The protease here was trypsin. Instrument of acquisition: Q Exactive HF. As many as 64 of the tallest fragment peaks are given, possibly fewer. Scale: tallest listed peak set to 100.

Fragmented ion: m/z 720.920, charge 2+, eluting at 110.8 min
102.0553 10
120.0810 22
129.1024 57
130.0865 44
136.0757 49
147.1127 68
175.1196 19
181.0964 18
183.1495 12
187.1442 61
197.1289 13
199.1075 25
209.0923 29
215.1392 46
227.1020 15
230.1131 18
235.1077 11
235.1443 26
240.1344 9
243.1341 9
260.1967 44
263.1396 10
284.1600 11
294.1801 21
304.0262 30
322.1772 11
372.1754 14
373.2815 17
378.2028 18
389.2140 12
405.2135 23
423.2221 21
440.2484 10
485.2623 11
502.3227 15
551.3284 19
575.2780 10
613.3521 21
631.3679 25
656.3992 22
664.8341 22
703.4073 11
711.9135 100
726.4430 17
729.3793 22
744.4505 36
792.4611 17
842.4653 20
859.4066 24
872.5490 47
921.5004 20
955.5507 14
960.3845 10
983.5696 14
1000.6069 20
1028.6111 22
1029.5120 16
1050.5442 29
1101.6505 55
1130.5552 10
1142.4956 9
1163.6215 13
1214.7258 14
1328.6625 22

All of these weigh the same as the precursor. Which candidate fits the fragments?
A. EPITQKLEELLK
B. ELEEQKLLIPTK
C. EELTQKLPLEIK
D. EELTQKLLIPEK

A
b and y ions with a match: 13 for A, 4 for B, 7 for C and 6 for D.

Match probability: 99%
Explained peaks: 711.9135 [precursor-H2O²⁺]; 147.1127 [y1]; 129.1024 [y1-H2O]; 1101.6505 [y9]; 872.5490 [y7]; 260.1967 [y2]; 130.0865 [y1-NH3]; 744.4505 [y6]; 209.0923 [b2-H2O]; 1050.5442 [b9-H2O]; 199.1075 [a2]; 631.3679 [y5]; 656.3992 [y11²⁺]; 613.3521 [y5-H2O]; 423.2221 [b4-H2O]; 1000.6069 [y8]; 921.5004 [b8-H2O]; 551.3284 [y9²⁺]; 230.1131 [int. TQ]; 726.4430 [y6-H2O]; 792.4611 [b7-H2O]; 373.2815 [y3]; 227.1020 [b2]; 502.3227 [y4]; 372.1754 [int. LEE]; 983.5696 [y8-NH3]; 1214.7258 [y10]; 1163.6215 [b10-H2O]; 485.2623 [int. LEEL]; 322.1772 [b3-H2O]; 440.2484 [int. PITQ]; 102.0553 [a1]; 243.1341 [int. LE]
Probably co-isolated: TLYVLDEPTTGLHFADVDR (3+), giving 175.1196 [y1]; 215.1392 [b2]; 378.2028 [b3]; 389.2140 [y3]; 575.2780 [y5]; 859.4066 [y7]; 1029.5120 [y9]; 1130.5552 [y10]; 1328.6625 [y12]